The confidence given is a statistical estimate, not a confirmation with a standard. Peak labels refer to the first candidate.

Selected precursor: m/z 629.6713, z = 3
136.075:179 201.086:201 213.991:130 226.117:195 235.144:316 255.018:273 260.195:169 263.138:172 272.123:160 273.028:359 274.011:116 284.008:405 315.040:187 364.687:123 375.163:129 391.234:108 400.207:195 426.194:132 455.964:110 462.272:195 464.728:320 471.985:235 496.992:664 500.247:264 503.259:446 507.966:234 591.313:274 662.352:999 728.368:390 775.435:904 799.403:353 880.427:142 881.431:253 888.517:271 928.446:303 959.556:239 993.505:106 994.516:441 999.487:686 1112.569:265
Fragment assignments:
260.195	y2
391.234	y3
462.272	y4
591.313	y5
662.352	y6
775.435	y7
888.517	y8
959.556	y9
503.259	b5
728.368	b7
364.687	b7^2
799.403	b8
400.207	b8^2
928.446	b9
464.728	b9^2
999.487	b10
500.247	b10^2
1112.569	b11
201.086	internal AE
226.117	internal PQ
272.123	internal AEA
375.163	internal GPGY
426.194	internal PQAE
136.075	immonium Y
Leading candidate: KGPGYPQAEALLAEAMLK
Reliability: 99%
Modified residues: none | Formula: C85H139N21O25S | Calculated monoisotopic mass: 1885.9972 Da | Error: -2.7 ppm | Intensity explained: 64% | Backbone bonds with an ion: 11 of 17 | Observed mass: 1885.992 Da | Residues the ladder does not order: K1-Y5, P6-Q7, L17-K18

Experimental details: The specimen is from Homo sapiens. The experiment used HCD for fragmentation.